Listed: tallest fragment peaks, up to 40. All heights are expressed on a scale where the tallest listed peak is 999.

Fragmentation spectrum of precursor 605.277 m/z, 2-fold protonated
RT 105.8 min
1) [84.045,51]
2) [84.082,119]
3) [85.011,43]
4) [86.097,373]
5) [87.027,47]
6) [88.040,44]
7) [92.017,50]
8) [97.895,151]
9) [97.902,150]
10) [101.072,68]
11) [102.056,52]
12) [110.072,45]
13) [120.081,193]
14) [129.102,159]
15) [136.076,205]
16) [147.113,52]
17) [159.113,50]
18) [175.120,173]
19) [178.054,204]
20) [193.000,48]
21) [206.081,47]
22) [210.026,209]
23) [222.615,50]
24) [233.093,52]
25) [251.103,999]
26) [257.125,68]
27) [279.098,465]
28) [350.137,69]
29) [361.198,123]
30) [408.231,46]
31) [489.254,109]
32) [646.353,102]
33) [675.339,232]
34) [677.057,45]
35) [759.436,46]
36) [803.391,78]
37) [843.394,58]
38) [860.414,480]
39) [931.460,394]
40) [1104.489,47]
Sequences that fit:
1) DYAGQWQWR, probability 99%
Mods: none | Molecular formula: C56H72N16O15 | Calculated monoisotopic mass: 1208.5363 Da | Matched intensity: 60% | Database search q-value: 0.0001 | Neutral mass: 1208.539 Da
Annotation:
- immonium Q-NH3, 84.045
- a1, 88.040
- immonium Q, 101.072
- immonium Y, 136.076
- y1, 175.120
- a2, 251.103
- int(AGQ), 257.125
- b2, 279.098
- b3, 350.137
- y2, 361.198
- y3, 489.254
- y4, 675.339
- y5, 803.391
- y6-NH3, 843.394
- y6, 860.414
- y7, 931.460

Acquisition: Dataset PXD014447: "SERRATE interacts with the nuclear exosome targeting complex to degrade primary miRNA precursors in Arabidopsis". Species of origin: Arabidopsis thaliana. The proteins were cleaved with trypsin. Spectra from Q Exactive.